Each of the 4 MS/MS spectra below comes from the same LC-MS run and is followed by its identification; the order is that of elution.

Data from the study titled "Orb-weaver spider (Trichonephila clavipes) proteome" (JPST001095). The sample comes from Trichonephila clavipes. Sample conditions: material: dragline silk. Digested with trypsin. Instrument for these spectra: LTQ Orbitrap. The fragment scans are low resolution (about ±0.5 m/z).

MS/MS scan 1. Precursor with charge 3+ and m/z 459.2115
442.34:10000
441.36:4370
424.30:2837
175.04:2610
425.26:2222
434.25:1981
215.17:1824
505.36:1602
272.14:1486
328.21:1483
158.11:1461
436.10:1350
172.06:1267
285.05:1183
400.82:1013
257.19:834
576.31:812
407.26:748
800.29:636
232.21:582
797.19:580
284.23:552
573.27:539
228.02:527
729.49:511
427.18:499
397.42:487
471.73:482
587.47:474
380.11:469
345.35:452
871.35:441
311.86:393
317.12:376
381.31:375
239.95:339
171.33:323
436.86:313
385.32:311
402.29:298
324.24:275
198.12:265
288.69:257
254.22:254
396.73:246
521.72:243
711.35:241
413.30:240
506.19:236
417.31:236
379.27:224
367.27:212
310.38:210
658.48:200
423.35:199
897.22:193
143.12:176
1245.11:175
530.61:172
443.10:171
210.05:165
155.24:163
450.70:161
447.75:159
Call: GGDSGAAAAAAAADSGR
Estimated confidence: confident
Alternatives: -
Identified fragments:
175.04: y1
232.21: y2
434.25: y4
505.36: y5
576.31: y6
288.69: y6^2+
324.24: y7^2+
317.12: b4
587.47: b8
729.49: b10
800.29: b11
400.82: b11^2+
871.35: b12
436.10: b12^2+
471.73: b13^2+
158.11: y1-NH3
215.17: y2-NH3
285.05: b8-H2O^2+
711.35: b10-H2O
506.19: y5 13C

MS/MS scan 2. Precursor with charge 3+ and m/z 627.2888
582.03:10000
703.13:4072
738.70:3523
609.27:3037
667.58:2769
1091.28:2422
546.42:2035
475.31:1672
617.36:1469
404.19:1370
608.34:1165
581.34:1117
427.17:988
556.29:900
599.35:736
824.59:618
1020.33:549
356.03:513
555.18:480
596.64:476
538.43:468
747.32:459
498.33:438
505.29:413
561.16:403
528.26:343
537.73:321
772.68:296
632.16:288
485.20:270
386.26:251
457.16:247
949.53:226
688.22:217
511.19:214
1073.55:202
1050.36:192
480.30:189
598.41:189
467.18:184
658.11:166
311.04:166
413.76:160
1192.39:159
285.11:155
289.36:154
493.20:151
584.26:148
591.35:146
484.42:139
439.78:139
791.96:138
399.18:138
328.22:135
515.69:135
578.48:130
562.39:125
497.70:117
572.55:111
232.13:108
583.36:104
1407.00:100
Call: GSYGGLGGGSDAAAAAAAADGGR
Estimated confidence: probable
Alternatives: -
Identified fragments:
404.19: y4
475.31: y5
546.42: y6
617.36: y7
561.16: b14^2+
667.58: b17^2+
703.13: b18^2+
738.70: b19^2+
386.26: y4-H2O
457.16: y5-H2O
528.26: y6-H2O
599.35: y7-H2O

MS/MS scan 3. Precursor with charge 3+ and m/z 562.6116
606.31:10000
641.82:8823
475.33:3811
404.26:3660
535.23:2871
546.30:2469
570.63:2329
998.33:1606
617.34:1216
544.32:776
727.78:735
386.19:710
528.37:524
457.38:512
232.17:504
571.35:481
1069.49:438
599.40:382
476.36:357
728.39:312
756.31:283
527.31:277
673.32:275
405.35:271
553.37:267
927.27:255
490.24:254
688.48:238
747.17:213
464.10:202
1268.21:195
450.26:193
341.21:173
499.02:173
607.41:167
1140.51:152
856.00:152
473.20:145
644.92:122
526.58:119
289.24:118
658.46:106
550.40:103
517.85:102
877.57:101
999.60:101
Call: GLGLGGDSGAAAAAAAADGGR
Estimated confidence: confident
Alternatives: -
Identified fragments:
232.17: y2
289.24: y3
404.26: y4
475.33: y5
546.30: y6
617.34: y7
688.48: y8
673.32: y17^2+
341.21: b4
998.33: b13
1069.49: b14
535.23: b14^2+
570.63: b15^2+
606.31: b16^2+
641.82: b17^2+
727.78: b19^2+
756.31: b20^2+
386.19: y4-H2O
457.38: y5-H2O
528.37: y6-H2O
599.40: y7-H2O
405.35: y4 13C
476.36: y5 13C

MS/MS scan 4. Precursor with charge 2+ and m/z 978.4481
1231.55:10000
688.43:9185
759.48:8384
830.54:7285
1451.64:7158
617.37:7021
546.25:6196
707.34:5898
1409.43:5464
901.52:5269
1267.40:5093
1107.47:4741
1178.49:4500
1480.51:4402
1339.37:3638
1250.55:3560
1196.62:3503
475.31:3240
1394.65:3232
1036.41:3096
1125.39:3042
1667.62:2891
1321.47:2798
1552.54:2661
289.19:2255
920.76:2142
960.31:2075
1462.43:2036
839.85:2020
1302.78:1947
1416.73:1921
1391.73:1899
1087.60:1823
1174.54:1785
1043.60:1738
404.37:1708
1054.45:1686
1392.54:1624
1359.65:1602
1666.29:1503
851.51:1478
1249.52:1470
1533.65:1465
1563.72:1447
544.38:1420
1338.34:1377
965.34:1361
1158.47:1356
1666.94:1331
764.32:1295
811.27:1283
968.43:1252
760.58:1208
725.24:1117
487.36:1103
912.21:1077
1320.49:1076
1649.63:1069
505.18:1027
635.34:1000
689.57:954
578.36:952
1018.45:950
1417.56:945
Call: GGYGGLGYGSDAAAAAAAADGGR
Estimated confidence: confident
Alternatives: -
Identified fragments:
289.19: y3
404.37: y4
475.31: y5
546.25: y6
617.37: y7
688.43: y8
759.48: y9
830.54: y10
901.52: y11
1087.60: y13
1174.54: y14
1231.55: y15
1394.65: y16
1451.64: y17
839.85: y20^2+
505.18: b6
725.24: b8
1339.37: b16
1552.54: b19
1667.62: b20
707.34: b8-H2O
764.32: b9-H2O
851.51: b10-H2O
1250.55: b15-H2O
1321.47: b16-H2O
1649.63: b20-H2O
544.38: b7-H2O or y13^2+
689.57: y8 13C
760.58: y9 13C